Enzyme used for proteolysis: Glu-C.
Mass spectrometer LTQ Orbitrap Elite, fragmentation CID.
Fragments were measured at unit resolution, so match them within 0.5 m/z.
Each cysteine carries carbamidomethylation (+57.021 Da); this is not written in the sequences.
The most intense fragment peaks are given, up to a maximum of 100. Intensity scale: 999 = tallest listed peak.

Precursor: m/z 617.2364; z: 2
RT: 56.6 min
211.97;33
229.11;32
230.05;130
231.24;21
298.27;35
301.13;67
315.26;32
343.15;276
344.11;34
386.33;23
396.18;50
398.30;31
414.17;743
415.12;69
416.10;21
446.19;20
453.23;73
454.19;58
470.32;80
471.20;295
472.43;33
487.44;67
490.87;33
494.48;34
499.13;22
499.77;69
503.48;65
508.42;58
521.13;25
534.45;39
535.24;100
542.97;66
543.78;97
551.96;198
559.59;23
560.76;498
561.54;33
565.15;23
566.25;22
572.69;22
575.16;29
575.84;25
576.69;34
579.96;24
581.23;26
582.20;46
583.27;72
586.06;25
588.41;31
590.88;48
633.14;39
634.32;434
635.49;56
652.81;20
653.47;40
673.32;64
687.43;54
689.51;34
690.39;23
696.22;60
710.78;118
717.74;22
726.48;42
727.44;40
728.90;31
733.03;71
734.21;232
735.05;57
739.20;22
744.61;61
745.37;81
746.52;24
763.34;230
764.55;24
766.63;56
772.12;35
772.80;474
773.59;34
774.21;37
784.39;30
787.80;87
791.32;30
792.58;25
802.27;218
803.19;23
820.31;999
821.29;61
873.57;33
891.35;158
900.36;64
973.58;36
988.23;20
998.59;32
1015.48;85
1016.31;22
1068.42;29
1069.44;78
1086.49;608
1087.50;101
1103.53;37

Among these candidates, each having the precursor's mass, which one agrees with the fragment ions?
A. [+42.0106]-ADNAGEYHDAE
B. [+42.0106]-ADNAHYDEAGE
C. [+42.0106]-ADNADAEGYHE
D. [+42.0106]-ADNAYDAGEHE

Select A ([+42.0106]-ADNAGEYHDAE). Looking at matched b and y ions, we get 16 for A, 11 for B, 12 for C and 12 for D.

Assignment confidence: 0.99
Identified fragments:
y5: 634.32
y7: 820.31
y8: 891.35
y10++: 560.76
b2: 229.11
b3: 343.15
b4: 414.17
b8: 900.36
b9: 1015.48
b10: 1086.49
b10++: 543.78
y7-H2O: 802.27
y10-H2O++: 551.96
b4-H2O: 396.18
b6-H2O: 582.20
b6-NH3: 583.27
b10-H2O: 1068.42
b10-NH3: 1069.44
y4 or b5: 471.20
b7-H2O or y6-H2O: 745.37
y6 or b7: 763.34
b4 isotope: 415.12
y5 isotope: 635.49
y7-H2O isotope: 803.19
y7 isotope: 821.29
b9 isotope: 1016.31
b10 isotope: 1087.50